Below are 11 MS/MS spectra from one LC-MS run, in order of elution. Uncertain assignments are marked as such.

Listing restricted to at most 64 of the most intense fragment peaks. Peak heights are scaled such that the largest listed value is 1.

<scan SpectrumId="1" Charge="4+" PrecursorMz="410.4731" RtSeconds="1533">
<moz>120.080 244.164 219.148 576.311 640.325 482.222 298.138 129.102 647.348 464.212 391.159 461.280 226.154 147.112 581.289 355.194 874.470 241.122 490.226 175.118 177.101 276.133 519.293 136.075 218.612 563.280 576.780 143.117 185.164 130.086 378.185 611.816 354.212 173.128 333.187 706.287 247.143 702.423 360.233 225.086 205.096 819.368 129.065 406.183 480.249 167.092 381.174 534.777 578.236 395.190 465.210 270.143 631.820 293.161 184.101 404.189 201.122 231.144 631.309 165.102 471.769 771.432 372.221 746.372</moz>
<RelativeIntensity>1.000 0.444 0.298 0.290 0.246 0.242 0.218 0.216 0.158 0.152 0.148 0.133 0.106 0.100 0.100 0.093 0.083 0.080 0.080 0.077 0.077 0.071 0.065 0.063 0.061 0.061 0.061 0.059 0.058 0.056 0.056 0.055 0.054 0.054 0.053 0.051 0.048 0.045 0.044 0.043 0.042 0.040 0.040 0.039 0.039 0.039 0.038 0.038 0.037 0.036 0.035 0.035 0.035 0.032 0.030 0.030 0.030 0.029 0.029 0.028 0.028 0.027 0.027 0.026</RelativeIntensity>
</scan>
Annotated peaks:
- y1 +K, 147.112
- y4 +TGR, 461.280
- y4^2+, 231.144
- y7 +AGL, 702.423
- y9 +GD, 874.470
- y10^2+ +H(+57.02), 534.777
- y12^2+ +GP, 611.816
- b2 +FV, 247.143
- b13^2+, 640.325
- y1-H2O, 129.102
- y1-NH3, 130.086
- a2, 219.148
- internal GGPH(+57.02), 406.183
- imm. F, 120.080
Call: FVIGGPH(+57.02)GDAGLTGRK [60%] / FVIGGPHGD(+57.02)AGLTGRK [15%]
Localization is not certain.

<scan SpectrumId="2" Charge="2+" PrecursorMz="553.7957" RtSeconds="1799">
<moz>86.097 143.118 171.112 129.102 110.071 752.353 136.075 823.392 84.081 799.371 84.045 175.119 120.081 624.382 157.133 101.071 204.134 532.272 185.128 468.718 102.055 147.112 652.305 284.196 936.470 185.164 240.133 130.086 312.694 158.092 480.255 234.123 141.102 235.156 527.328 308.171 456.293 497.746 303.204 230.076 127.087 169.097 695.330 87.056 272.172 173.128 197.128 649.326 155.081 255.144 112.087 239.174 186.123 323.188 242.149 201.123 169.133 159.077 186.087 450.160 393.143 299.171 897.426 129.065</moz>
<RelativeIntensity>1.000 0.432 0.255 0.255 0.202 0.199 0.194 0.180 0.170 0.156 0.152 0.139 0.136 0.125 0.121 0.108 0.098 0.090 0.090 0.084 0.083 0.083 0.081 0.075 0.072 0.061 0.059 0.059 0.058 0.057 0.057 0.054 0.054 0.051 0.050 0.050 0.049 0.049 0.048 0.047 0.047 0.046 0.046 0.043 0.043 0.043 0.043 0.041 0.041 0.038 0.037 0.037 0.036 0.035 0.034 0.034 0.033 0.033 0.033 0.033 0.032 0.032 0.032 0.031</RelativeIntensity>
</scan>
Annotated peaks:
- y1 +K, 147.112
- y2 +G, 204.134
- y3 +V, 303.204
- y5 +GD(+57.02), 532.272
- y6 +Y, 695.330
- y7 +G, 752.353
- y8 +A, 823.392
- y9 +I, 936.470
- b2 +AV, 171.112
- b3 +I, 284.196
- y1-H2O, 129.102
- y1-NH3, 130.086
- y2-H2O, 186.123
- a2, 143.118
- internal AG-CO, 101.071
- internal AG, 129.065
- internal IA-CO, 157.133
- internal IA, 185.128
- internal GD(+57.02), 230.076
- internal IAG, 242.149
- internal GYGD(+57.02), 450.160
- imm. K-NH3, 84.081
- imm. L/I, 86.097
- imm. Y, 136.075
Call: AVIAGYGD(+57.02)VGK [75%]

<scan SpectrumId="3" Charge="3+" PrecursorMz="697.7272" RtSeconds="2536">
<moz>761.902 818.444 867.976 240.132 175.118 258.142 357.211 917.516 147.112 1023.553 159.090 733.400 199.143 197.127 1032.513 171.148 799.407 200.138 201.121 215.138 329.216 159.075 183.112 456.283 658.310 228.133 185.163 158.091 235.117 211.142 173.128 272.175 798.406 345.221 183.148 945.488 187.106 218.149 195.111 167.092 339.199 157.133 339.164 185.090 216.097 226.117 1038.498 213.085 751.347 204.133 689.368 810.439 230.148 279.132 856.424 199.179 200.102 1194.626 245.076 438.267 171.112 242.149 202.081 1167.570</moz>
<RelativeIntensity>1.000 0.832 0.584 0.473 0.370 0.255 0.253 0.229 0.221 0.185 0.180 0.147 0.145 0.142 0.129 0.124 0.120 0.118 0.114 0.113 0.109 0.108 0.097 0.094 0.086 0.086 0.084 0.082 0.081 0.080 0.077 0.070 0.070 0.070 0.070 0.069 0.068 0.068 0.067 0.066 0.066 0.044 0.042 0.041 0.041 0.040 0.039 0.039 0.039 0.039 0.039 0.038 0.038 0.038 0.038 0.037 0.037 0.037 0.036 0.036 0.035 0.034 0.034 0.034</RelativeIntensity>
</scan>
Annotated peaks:
- y1 +R, 175.118
- y9, 1023.553
- y13^2+, 733.400
- y14^2+ +G, 761.902
- y16^2+ +VI, 867.976
- y17^2+ +V, 917.516
- b2 +AS, 159.075
- b3 +V, 258.142
- b4 +V, 357.211
- b5 +V, 456.283
- b16^2+, 818.444
- y1-NH3, 158.091
- y12-NH3^2+, 689.368
- b3-H2O, 240.132
- b4-H2O, 339.199
- b5-H2O, 438.267
- a3, 230.148
- a4, 329.216
- internal IG, 171.112
- internal VV-CO, 171.148
- internal SV, 187.106
- internal VV, 199.143
- internal TN, 216.097
- internal IGA, 242.149
Call: ASVVVIGATNRPNAID(+57.02)PALR [30%]

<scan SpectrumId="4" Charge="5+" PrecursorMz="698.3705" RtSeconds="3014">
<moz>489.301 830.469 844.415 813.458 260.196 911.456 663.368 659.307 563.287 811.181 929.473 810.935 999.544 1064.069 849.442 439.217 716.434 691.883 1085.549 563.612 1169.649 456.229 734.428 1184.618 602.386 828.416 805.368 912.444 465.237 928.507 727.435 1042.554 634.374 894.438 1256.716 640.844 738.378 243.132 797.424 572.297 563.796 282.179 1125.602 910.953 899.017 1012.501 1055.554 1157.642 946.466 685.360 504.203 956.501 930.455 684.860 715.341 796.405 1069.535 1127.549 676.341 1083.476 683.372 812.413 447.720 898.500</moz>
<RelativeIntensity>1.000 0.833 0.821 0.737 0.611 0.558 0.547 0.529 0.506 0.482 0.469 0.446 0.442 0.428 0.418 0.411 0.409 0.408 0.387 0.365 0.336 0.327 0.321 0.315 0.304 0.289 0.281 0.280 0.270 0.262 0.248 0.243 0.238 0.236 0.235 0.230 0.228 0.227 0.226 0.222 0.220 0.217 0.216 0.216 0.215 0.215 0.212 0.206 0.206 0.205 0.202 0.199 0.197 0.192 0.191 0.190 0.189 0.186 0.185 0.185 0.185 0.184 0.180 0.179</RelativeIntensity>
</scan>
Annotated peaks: no ion series assigned
Call: no confident match

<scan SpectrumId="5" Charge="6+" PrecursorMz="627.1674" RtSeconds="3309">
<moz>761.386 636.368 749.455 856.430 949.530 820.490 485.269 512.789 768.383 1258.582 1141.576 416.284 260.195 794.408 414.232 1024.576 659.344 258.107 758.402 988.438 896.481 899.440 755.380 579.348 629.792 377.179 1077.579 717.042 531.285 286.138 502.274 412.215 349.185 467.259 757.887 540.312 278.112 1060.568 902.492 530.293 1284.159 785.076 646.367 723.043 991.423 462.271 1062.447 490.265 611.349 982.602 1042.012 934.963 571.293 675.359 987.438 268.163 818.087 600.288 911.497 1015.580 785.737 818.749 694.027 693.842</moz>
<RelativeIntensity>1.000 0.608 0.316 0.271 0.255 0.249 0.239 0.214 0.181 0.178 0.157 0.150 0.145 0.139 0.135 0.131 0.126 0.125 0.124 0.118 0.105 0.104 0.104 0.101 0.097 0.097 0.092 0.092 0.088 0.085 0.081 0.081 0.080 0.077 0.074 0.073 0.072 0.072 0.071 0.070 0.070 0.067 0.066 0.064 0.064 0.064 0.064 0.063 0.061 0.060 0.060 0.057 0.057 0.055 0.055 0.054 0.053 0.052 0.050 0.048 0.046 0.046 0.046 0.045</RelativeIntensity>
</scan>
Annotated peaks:
- y2 +IK, 260.195
- y4 +GV, 416.284
- y5 +Y, 579.348
- y6 +G, 636.368
- y7 +I, 749.455
- y8 +A, 820.490
- y9 +E, 949.530
- y10 +Q, 1077.579
- b3 +LGD, 286.138
- b4 +K, 414.232
- b5 +A, 485.269
- b8 +PAD, 768.383
- b9 +K, 896.481
- b10 +K, 1024.576
- b10^2+, 512.789
- b13^2+ +PVA, 646.367
- b17^2+, 911.497
- b21^3+, 694.027
- b22^3+ +S, 723.043
- b23^2+ +D, 1141.576
- b23^3+, 761.386
- b24^3+ +V, 794.408
- b25^3+ +A, 818.087
- b26^3+ +D, 856.430
- y10-NH3, 1060.568
- y10-H2O^2+, 530.293
- b5-H2O, 467.259
- b17-H2O^2+, 902.492
- internal QE, 258.107
- internal PVA, 268.163
- internal GYG, 278.112
- internal GYGV, 377.179
- internal DKAP, 412.215
- internal PADKK, 540.312
Call: LGDKAPADKKPVAFVFHGGSGSDVADIQEAIGYGVIK isolated at M+1 [99%]
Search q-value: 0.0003

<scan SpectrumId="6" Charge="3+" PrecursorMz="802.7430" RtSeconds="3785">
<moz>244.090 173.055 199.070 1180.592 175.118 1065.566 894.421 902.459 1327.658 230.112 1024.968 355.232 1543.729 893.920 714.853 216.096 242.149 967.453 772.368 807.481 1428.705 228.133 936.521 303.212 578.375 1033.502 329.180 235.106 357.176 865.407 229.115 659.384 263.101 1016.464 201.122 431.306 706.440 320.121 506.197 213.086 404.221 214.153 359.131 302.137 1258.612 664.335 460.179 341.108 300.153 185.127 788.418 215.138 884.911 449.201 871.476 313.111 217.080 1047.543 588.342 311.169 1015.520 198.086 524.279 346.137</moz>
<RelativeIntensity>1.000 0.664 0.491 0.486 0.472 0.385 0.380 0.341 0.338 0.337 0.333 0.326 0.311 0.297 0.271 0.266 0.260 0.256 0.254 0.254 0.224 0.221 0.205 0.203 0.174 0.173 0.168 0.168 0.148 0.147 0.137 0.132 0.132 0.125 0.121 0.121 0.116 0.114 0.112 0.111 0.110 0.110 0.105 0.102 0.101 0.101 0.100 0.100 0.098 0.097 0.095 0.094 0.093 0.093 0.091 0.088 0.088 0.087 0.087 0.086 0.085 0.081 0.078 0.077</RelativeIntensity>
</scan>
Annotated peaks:
- y1 +R, 175.118
- y4 +SAA, 404.221
- y6 +AI, 588.342
- y7 +A, 659.384
- y8 +E, 788.418
- y10 +MN, 1033.502
- b9, 902.459
- b10 +L, 1015.520
- b12 +EN, 1258.612
- y10-NH3, 1016.464
Call: RTPGFSGAQLENLMNEAAISAAR isolated at M+2 [90%]
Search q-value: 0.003

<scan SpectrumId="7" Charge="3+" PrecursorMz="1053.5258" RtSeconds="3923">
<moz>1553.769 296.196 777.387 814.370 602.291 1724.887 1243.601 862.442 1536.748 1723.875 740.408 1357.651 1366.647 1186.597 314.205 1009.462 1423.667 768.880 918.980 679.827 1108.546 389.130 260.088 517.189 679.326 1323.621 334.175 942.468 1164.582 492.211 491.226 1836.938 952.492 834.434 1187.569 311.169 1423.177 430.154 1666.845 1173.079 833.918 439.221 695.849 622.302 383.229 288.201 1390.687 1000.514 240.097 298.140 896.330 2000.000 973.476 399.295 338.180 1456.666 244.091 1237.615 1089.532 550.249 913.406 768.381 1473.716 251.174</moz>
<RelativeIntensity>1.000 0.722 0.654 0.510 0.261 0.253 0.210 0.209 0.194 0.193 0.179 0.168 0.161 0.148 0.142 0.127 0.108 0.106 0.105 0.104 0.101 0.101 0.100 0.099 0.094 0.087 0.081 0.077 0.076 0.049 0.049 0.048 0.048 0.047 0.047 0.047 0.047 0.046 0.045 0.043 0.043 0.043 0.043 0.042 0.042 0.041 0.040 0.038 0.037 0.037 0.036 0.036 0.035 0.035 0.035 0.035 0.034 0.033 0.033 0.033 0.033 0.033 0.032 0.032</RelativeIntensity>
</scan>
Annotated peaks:
- y2 +RY, 338.180
- y4 +TY, 602.291
- y6 +PD, 814.370
- y7 +K, 942.468
- y8 +F, 1089.532
- y9 +P, 1186.597
- y10 +G, 1243.601
- y10^2+, 622.302
- y11 +N, 1357.651
- y11^2+, 679.326
- y13 +PV, 1553.769
- y13^2+, 777.387
- y14 +I, 1666.845
- y14^2+, 833.918
- y15 +G, 1723.875
- y15^2+, 862.442
- y16 +I, 1836.938
- y16^2+, 918.980
- y17 +Y, 2000.000
- y17^2+, 1000.514
- y19^2+ +SE, 1108.546
- y23^2+, 1366.647
- y24^2+ +L, 1423.177
- b3 +LTV, 314.205
- y13-NH3, 1536.748
- y13-H2O^2+, 768.381
- y13-NH3^2+, 768.880
- b3-H2O, 296.196
- b21-NH3^2+, 1164.582
- internal SD(+57.02), 260.088
- internal PVN, 311.169
- internal YIG, 334.175
- internal SD(+57.02)E, 389.130
- internal D(+57.02)EQ, 430.154
- internal SD(+57.02)EQ, 517.189
- y11^2+ iso1, 679.827
- y24^2+ iso1, 1423.667
- y15 iso1, 1724.887
Call: LTVLSD(+57.02)EQSEYIGIPVNGPFKPDTYRY [30%] / LTVLSDE(+57.02)QSEYIGIPVNGPFKPDTYRY [30%] / LTVLSDEQSE(+57.02)YIGIPVNGPFKPDTYRY [15%]
Localization is not certain.

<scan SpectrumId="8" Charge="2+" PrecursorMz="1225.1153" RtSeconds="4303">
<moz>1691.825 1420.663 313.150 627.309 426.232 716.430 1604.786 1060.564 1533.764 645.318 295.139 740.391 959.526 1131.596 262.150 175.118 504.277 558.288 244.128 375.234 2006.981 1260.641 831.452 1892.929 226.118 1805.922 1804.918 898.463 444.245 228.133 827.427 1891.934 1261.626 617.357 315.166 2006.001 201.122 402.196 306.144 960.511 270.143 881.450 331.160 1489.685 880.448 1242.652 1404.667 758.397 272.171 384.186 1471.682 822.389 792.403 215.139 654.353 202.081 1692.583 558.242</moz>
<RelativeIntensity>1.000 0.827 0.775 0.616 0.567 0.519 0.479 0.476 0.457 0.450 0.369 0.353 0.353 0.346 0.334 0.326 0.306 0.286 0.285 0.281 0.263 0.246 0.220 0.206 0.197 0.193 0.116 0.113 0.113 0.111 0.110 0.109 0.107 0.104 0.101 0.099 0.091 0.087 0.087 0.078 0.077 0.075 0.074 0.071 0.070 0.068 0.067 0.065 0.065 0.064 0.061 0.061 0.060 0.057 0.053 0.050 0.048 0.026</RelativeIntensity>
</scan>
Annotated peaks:
- y1 +R, 175.118
- y2 +S, 262.150
- y3 +I, 375.234
- y4 +E, 504.277
- y5 +L, 617.357
- y6 +V, 716.430
- y7 +D, 831.452
- y9 +GA, 959.526
- y10 +T, 1060.564
- y11 +A, 1131.596
- y12 +E, 1260.641
- y13 +C(+57.02), 1420.663
- y14 +L, 1533.764
- y15 +A, 1604.786
- y16 +S, 1691.825
- y17 +I, 1804.918
- y18 +S, 1891.934
- y19 +N, 2006.001
- b2 +(+57.02)-VS, 244.128
- b3 +S, 331.160
- b4 +I, 444.245
- b5 +N, 558.288
- b6 +S, 645.318
- b7 +I, 758.397
- b2-H2O, 226.118
- b3-H2O, 313.150
- b4-H2O, 426.232
- b6-H2O, 627.309
- b7-H2O, 740.391
- b8-H2O, 827.427
- b9-H2O, 898.463
- internal SI, 201.122
- internal NS, 202.081
- internal IN, 228.133
- internal SIN, 315.166
- internal SSIN, 402.196
- y17 iso1, 1805.922
- y18 iso1, 1892.929
Call: (+57.02)-VSSINSISALC(+57.02)EATGADVLEISR [75%]

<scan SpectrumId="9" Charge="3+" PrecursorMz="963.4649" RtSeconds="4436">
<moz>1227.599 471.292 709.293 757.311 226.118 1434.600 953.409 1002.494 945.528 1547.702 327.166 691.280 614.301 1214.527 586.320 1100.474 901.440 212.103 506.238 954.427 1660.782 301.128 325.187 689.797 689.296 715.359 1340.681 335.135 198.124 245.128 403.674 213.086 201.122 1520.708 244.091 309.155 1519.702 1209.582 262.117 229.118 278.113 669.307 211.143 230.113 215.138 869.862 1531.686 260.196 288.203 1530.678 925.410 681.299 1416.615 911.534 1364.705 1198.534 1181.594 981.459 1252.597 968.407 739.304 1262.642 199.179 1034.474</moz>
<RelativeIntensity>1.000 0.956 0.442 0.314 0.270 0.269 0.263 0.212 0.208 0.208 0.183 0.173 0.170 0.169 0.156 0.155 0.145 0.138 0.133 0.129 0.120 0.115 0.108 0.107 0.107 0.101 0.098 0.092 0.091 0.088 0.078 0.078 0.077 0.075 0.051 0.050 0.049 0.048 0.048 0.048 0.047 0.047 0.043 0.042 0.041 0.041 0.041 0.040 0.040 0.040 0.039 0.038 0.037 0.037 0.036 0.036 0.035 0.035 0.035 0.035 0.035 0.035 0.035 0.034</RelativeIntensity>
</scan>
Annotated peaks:
- y2 +LK, 260.196
- y4 +PN, 471.292
- y5 +D, 586.320
- y6 +E, 715.359
- y7 +W, 901.440
- y8 +T, 1002.494
- y10 +PQ, 1227.599
- y10^2+, 614.301
- y11 +I, 1340.681
- b2 +HY, 301.128
- b6, 709.293
- b7^2+ +P, 403.674
- b8 +F, 953.409
- b9 +F, 1100.474
- b10 +N, 1214.527
- b11^2+ +Y, 689.296
- b12 +G, 1434.600
- b13 +L, 1547.702
- b14 +I, 1660.782
- y10-H2O, 1209.582
- b6-H2O, 691.280
- b12-H2O, 1416.615
- b13-NH3, 1530.678
- a6, 681.299
- a13, 1519.702
- internal PQ-CO, 198.124
- internal IP, 211.143
- internal PN, 212.103
- internal DP, 213.086
- internal PQ, 226.118
- internal QT, 230.113
- internal PF, 245.128
- internal FN, 262.117
- internal NY, 278.113
- internal PQT-H2O, 309.155
- internal PNL, 325.187
- internal PQT, 327.166
- internal NYG, 335.135
- internal PFFN, 506.238
- internal PFFNY, 669.307
- internal PQTWED, 757.311
- b11^2+ iso1, 689.797
- a13 iso1, 1520.708
- b13-NH3 iso1, 1531.686
Call: HYSYGTPFFNYGLIPQTWEDPNLK isolated at M+1 [99%]
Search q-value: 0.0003

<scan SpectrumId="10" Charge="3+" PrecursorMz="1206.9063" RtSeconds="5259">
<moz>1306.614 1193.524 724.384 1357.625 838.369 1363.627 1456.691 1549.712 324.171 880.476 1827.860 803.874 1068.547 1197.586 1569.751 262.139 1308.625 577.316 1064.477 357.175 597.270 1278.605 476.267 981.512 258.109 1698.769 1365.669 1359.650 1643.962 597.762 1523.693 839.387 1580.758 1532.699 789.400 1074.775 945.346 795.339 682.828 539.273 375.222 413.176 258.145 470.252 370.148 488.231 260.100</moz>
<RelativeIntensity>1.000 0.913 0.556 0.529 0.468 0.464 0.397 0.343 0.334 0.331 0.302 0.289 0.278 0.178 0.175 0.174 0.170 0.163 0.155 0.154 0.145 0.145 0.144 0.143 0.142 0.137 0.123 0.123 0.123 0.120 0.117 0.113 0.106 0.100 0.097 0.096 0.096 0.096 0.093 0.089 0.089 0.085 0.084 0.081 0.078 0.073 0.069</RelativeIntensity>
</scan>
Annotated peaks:
- y2 +DK, 262.139
- y3 +I, 375.222
- y4 +T, 476.267
- y5 +T, 577.316
- y6 +F, 724.384
- y8 +GV, 880.476
- y9 +T, 981.512
- y10 +S, 1068.547
- y11 +E, 1197.586
- y12 +C(+57.02), 1357.625
- y13 +V, 1456.691
- b6, 838.369
- b8 +PE, 1064.477
- b9 +E, 1193.524
- b9^2+, 597.270
- b10 +I, 1306.614
- b11 +G, 1363.627
- b12 +W, 1549.712
- b13^2+ +G, 803.874
- b12-NH3, 1532.699
- a2, 324.171
- a10, 1278.605
- internal GAE, 258.109
- internal TGV, 258.145
- internal VGAE, 357.175
Call: (+57.02)-FFSERNPEEIGWGSVGAEIVC(+57.02)ESTGVFTTIDK [60%] / FFSE(+57.02)RNPEEIGWGSVGAEIVC(+57.02)ESTGVFTTIDK [5%]
Localization is not certain.

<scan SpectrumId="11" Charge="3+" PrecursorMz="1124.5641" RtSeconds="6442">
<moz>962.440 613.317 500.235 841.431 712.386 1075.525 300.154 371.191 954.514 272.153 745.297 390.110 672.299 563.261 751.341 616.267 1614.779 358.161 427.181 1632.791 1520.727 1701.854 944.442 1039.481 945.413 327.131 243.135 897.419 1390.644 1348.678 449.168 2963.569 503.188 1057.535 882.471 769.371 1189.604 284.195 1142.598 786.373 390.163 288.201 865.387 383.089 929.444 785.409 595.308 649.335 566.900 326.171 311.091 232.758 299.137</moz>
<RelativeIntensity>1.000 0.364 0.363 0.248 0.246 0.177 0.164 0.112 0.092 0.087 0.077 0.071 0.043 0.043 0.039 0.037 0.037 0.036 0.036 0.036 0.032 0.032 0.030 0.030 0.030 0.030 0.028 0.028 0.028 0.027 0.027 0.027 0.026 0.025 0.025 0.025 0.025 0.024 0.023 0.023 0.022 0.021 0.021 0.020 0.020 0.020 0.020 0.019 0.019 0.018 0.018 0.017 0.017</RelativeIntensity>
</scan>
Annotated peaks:
- y5, 563.261
- y7 +ST, 751.341
- y8 +N, 865.387
- y9 +P, 962.440
- y10 +I, 1075.525
- y15, 1632.791
- b2 +(+57.02)-IE, 300.154
- b3 +A, 371.191
- b4 +E, 500.235
- b5 +L, 613.317
- b6 +V, 712.386
- b7 +E, 841.431
- b8 +I, 954.514
- y9-NH3, 945.413
- y15-H2O, 1614.779
- b5-H2O, 595.308
- internal EL, 243.135
- internal ILG, 284.195
- internal IED, 358.161
- internal C(+57.02)ND, 390.110
- internal NSTS, 390.163
- internal IC(+57.02)ND, 503.188
Call: (+57.02)-IEAELVEIC(+57.02)NDILGIIEDSLIPNSTSEEAK [40%]

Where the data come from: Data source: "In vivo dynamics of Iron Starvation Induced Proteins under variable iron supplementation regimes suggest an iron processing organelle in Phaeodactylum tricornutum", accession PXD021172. Sample source (organism): Phaeodactylum tricornutum. The study follows the in vivo localisation of fluorescently tagged iron starvation induced proteins in the diatom Phaeodactylum tricornutum under different iron sources and iron status. A global proteomic analysis compared iron-deficient cells with iron-deficient cells exposed to the siderophore-analogue gallium-desferrichrome (Ga(III)-DFCH) to identify cellular responses to siderophores. Enzymatic digestion was performed using trypsin. The spectra were recorded on Q Exactive Plus.